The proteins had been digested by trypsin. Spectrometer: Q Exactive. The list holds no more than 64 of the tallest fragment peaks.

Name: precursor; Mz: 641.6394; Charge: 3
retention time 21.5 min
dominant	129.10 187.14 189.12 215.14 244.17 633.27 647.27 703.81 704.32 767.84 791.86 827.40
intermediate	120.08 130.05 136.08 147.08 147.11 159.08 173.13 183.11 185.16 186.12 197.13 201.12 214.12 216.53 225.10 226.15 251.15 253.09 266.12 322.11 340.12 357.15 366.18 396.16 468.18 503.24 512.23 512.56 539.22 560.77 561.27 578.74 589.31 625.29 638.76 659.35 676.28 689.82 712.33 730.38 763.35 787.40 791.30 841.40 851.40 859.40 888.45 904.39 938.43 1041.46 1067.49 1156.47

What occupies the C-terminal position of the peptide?
Glycine (G)

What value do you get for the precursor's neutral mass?
By the relation M = (m/z − 1.00728) × 3, M is 1921.896 Da.

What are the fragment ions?
y2 189.12 | b3-H2O 322.11 | b3 340.12 | internal HDI 366.18 | b7++ 396.16 | b4 468.18 | internal HDIH 503.24 | b9-H2O++ 512.23 | b5 539.22 | b10++ 578.74 | b11-NH3++ 638.76 | b11++ 647.27 | b6 676.28 | b12++ 703.81 | b13++ 767.84 | b7 791.30 | b15-NH3++ 859.40 | b8 904.39 | b9 1041.46 | b10 1156.47

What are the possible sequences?
DSHQAHDIHDHLQVTLG 0.99

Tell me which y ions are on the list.
y2.

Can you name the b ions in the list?
b3, b4, b5, b6, b7, b8, b9, b10, b11, b12 and b13.

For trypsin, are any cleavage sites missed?
Missed cleavages: none.

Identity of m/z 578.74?
The ion b10++ accounts for m/z 578.74: the first 10 residues (DSHQAHDIHD), charge 2+.